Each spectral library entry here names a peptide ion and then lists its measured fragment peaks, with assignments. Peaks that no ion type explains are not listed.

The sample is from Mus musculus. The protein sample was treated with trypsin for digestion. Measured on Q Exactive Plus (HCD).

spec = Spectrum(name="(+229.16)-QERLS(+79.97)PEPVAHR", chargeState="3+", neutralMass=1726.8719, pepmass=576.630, peaks=[(110.071, 19, "H immonium"), (112.087, 3, "R-NH3 immonium"), (175.119, 28, "y1+"), (230.170, 11, "cleaved tag"), (290.172, 4, "y5++"), (322.190, 13, "b3++"), (378.732, 4, "b4++"), (413.242, 73, "b5-H3PO4++"), (487.272, 4, "b2+"), (526.290, 11, "b7-H3PO4++"), (543.972, 100, "precursor-H3PO4+++"), (570.629, 3, "precursor-H2O+++"), (579.336, 29, "y5+"), (659.870, 6, "b10-H3PO4++"), (805.430, 30, "y7+")])
Posterior probability: 0.99